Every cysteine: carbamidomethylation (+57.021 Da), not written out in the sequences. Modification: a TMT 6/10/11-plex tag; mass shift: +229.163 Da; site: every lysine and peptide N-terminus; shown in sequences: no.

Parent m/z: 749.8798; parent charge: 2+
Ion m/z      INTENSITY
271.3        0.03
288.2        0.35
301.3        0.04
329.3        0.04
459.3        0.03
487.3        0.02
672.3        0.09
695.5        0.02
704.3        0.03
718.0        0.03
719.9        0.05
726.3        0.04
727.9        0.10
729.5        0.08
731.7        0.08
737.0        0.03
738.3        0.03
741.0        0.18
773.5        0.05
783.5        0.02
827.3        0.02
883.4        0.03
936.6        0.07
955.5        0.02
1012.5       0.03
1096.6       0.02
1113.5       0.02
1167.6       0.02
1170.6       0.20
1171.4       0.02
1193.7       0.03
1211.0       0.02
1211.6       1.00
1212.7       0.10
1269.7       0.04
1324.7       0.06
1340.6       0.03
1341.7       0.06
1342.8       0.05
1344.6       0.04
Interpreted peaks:
- y2, 288.2
- y5, 726.3
- y6, 827.3
- y7, 955.5
- y8, 1012.5
- y9, 1113.5
- y10, 1170.6
- b1, 329.3
- b3, 487.3
- b5, 672.3
- b6, 773.5
- b7, 936.6
- b9, 1211.6
- b10, 1324.7
- y2-NH3, 271.3
- b9-H2O, 1193.7
- a1, 301.3
- a3, 459.3
- precursor-H2O++, 741.0
- y10 iso1, 1171.4
- b9 iso1, 1212.7
Best hit: VGTGQTYCDLR, probability 0.99
Mods: only the fixed ones | Chemical formula: C60[13C]4H104N17[15N]O21S | Error: +0.1 ppm | Explained intensity: 76% | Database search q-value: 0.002 | Protein's organism: Homo sapiens | Measured neutral mass: 1497.745 Da

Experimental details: The sample originates from Homo sapiens. Sample conditions: fraction: 17. Peptides were generated by digestion with trypsin. The spectra come from Orbitrap Fusion Lumos, and fragmentation was by CID. MS2 resolution: low (0.5 m/z tolerance).